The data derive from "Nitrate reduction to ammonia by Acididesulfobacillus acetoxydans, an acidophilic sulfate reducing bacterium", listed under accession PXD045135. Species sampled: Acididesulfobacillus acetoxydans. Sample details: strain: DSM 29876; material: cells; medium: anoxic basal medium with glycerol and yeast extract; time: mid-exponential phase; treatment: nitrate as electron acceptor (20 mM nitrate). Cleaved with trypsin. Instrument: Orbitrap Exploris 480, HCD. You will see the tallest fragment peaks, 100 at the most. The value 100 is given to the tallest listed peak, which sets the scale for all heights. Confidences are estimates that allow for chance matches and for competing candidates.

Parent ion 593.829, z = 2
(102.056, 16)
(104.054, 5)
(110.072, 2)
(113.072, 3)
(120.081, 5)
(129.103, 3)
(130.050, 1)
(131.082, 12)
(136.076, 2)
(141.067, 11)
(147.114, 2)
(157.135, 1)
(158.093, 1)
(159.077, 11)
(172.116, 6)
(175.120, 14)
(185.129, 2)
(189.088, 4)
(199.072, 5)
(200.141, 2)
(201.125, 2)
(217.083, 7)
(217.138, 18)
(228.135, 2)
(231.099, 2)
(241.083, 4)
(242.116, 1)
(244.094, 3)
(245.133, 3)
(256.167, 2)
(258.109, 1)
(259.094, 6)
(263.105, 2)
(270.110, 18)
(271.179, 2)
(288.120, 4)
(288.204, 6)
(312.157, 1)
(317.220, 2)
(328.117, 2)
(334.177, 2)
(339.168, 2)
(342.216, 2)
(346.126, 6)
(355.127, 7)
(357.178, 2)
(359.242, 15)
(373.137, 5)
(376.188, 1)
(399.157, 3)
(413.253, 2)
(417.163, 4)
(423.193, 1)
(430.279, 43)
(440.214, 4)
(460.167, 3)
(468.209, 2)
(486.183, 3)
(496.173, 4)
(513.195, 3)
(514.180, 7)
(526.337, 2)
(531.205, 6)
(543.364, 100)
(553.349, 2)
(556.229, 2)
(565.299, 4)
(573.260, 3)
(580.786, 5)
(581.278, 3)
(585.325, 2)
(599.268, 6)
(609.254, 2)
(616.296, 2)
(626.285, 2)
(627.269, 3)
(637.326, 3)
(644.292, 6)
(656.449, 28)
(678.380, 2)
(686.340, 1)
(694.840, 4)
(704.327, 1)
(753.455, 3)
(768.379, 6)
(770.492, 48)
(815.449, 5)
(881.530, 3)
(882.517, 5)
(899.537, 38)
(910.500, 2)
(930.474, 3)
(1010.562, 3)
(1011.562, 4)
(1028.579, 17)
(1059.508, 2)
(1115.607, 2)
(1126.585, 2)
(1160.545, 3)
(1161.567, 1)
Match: ASEENILAALR - 0.99
Mods: none | Molecular formula: C50H87N15O18 | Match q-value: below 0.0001 | Protein's organism: Acididesulfobacillus acetoxydans | Order not shown by the fragments: none
Interpreted peaks: 543.364 is y5 | 770.492 is y7 | 430.279 is y4 | 899.537 is y8 | 656.449 is y6 | 270.110 is b3-H2O | 1028.579 is y9 | 102.056 is Imm-E | 359.242 is y3 | 175.120 is y1 | 131.082 is a2 | 141.067 is b2-H2O | 159.077 is b2 | 514.180 is b5-NH3 | 217.083 is int(SE) | 355.127 is int(EEN-H2O) | 346.126 is int(SEE) | 644.292 is b6 | 288.204 is y2 | 259.094 is int(EE) | 531.205 is b5 | 373.137 is int(EEN) | 882.517 is y8-NH3 | 199.072 is int(SE-H2O) | 417.163 is b4 | 1011.562 is y9-H2O+i | 288.120 is b3 | 241.083 is int(EE-H2O) | 189.088 is int(SE-CO) | 1010.562 is y9-H2O | 881.530 is y8-H2O | 627.269 is b6-NH3 | 399.157 is b4-H2O | 460.167 is int(SEEN) | 244.094 is int(EN) | 513.195 is b5-H2O | 200.141 is int(NI-CO) | 1115.607 is y10 | 231.099 is int(EE-CO) | 185.129 is int(LA) | 228.135 is int(NI) | 328.117 is int(SEE-H2O) | 271.179 is y2-NH3 | 256.167 is int(LAA) | 626.285 is b6-H2O | 357.178 is int(ENI) | 413.253 is y4-NH3 | 526.337 is y5-NH3 | 339.168 is int(ENI-H2O) | 342.216 is y3-NH3 | 616.296 is a6 | 157.135 is int(LA-CO) | 158.093 is y1-NH3
Looks chimeric with: MIFDLTEDHIMMRK/3 at m/z 593.96, with 147.114 is y1 | 245.133 is b2 | 565.299 is y4 | 678.380 is y5 | 930.474 is y7 | 1059.508 is y8